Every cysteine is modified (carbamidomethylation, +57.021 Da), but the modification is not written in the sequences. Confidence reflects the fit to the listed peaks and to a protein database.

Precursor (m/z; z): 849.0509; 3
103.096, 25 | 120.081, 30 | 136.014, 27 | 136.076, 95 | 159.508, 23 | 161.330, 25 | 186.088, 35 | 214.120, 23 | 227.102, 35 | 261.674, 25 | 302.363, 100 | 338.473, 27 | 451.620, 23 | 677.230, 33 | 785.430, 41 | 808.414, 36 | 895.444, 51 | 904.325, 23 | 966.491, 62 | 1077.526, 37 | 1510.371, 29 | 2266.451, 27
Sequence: GQPTMCQLEQDYQASDFSVNVK
Probability: 60%
Observed mass: 2544.131 Da
Peak identities: 136.076 imm Y; 966.491 y9; 895.444 y8; 1077.526 y10-NH3; 808.414 y7; 186.088 b2; 120.081 imm F; 214.120 VN internal

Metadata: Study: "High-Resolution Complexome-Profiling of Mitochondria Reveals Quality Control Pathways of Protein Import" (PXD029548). Biological source: Saccharomyces cerevisiae. Sample details: material: isolated mitochondria; extract: digitonin-solubilised protein complexes, blue native gel slice; fraction: gel slice 113. Proteins were cut into peptides with trypsin. What were the spectra measured on? Orbitrap Exploris 480.